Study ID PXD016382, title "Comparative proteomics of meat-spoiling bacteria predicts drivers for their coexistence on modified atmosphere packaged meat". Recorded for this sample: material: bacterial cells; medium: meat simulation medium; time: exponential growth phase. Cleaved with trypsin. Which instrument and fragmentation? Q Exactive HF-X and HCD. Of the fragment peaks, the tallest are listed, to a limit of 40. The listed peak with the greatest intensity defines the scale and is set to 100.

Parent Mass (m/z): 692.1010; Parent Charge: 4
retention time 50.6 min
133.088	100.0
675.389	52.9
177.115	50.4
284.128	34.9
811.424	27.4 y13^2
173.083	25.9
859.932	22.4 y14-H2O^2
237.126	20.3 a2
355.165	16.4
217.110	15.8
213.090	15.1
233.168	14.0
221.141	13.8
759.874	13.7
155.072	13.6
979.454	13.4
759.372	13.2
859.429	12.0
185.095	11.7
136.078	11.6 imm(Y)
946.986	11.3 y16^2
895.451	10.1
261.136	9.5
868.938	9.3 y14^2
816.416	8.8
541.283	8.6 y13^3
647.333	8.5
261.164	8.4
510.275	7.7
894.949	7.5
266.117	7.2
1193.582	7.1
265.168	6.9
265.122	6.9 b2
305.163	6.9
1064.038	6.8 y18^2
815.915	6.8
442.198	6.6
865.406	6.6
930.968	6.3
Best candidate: TYNFIAYGVDPTTEKIDYDEVRR (low)
Measured neutral mass: 2764.375 Da